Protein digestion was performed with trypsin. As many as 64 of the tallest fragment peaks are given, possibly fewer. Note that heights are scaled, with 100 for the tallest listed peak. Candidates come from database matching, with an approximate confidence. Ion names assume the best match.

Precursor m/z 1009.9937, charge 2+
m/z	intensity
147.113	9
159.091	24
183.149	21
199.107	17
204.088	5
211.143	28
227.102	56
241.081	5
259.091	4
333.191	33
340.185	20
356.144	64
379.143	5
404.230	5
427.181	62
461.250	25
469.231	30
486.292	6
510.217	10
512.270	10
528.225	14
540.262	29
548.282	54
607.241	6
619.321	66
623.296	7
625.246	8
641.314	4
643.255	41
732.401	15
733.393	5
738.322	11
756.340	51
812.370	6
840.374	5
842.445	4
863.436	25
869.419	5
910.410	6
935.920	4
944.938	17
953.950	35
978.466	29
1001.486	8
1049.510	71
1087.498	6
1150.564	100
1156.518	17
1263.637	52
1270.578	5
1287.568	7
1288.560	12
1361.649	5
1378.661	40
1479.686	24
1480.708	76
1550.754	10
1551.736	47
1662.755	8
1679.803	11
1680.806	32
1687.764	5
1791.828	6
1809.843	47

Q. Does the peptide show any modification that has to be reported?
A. No, none.

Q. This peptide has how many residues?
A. 19 residues long.

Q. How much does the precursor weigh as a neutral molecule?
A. 2017.973 Da, where the mass equals 2 times (m/z − 1.00728).

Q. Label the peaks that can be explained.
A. 1150.564 = y11 | 1049.510 = y10 | 619.321 = y6 | 356.144 = internal PEE | 427.181 = internal PEEA | 227.102 = internal PE | 548.282 = y5 | 1263.637 = y12 | 756.340 = b7 | 643.255 = internal PEEATD | 1378.661 = y13 | 333.191 = y2 | 469.231 = b4 | 540.262 = b5 | 978.466 = y9 | 211.143 = b2 | 461.250 = y4 | 863.436 = y8 | 159.091 = imm W | 1479.686 = y14 | 183.149 = a2 | 340.185 = b3 | 1156.518 = b11 | 199.107 = internal PE-CO | 944.938 = y18-NH3++ | 732.401 = y7 | 528.225 = internal PEEAT | 1679.803 = y16 | 738.322 = b7-H2O | 1550.754 = y15 | 512.270 = a5 | 147.113 = y1 | 1001.486 = parent-NH3++ | 1662.755 = y16-NH3 | 623.296 = b6-H2O | 1287.568 = b12 | 1791.828 = y17-NH3 | 404.230 = y3 | 1361.649 = y13-NH3 | 241.081 = internal EE-H2O | 869.419 = b8 | 259.091 = internal EE | 641.314 = b6

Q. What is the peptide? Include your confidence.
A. IPEEATDLTADMIASGAWK
Certainty: very high, 99%
Competing matches: none found

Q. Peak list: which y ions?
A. y1, y2, y3, y4, y5, y6, y7, y8, y9, y10, y11, y12, y13, y14, y15 and y16.

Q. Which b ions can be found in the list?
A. b2, b3, b4, b5, b6, b7, b8, b11 and b12.

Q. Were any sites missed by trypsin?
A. No, none.

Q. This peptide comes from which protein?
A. Phenylalanine--tRNA ligase alpha subunit (SMACR_09396, A0A8S8ZH54), residues 191 to 209.